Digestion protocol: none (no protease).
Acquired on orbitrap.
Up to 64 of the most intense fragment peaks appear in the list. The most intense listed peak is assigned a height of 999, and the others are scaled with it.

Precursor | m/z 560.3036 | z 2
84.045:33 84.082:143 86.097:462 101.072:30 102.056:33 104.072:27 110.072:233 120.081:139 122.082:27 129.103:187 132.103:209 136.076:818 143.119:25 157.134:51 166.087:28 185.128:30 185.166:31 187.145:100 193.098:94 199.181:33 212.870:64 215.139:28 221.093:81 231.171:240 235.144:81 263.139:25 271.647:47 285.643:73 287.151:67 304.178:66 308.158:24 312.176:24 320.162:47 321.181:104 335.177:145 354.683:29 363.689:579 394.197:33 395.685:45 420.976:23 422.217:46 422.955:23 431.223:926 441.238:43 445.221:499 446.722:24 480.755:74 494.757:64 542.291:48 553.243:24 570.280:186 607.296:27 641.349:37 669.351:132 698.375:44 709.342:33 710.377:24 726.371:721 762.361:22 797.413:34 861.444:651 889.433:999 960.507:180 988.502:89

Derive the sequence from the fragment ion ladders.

Given a precursor m/z of 560.3036 and a charge of 2+, the neutral mass equals 1118.593 Da.

Series: b; read from: N-terminus; start: a proton (1.007):
b2 304.178: +303.171 = perhaps F + R (order unknown)
b3 441.238: +137.060 = H
b4 570.280: +129.042 = E
b5 669.351: +99.071 = V
b6 726.371: +57.020 = G
b7 889.433: +163.062 = Y
b8 988.502: +99.069 = V
Gap between the last b ion and the whole peptide (MH+, less water): 113.09 = L/I

So far the sequence reads <gap 303.171>HEVGYVL, with masses in place of the unread parts. Mass does not tell L from I, so L stands for either.

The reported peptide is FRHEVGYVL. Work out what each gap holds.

303.171 Da is FR, whose residues add up to 303.170.
The peptide's calculated mass is 1118.587 Da.

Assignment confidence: 99%
Interpreted peaks: 132.103 = y1 +L, 231.171 = y2 +V, 304.178 = b2 +FR, 441.238 = b3 +H, 570.280 = b4 +E, 285.643 = b4++, 669.351 = b5 +V, 335.177 = b5++, 726.371 = b6 +G, 363.689 = b6++, 889.433 = b7 +Y, 445.221 = b7++, 988.502 = b8 +V, 494.757 = b8++, 287.151 = b2-NH3, 709.342 = b6-NH3, 354.683 = b6-H2O++, 641.349 = a5, 698.375 = a6, 861.444 = a7, 960.507 = a8, 193.098 = int. GY-CO, 221.093 = int. GY, 235.144 = int. YV-CO, 263.139 = int. YV, 320.162 = int. VGY, 84.045 = immonium E-H2O, 86.097 = immonium L/I, 102.056 = immonium E, 110.072 = immonium H, 120.081 = immonium F, 136.076 = immonium Y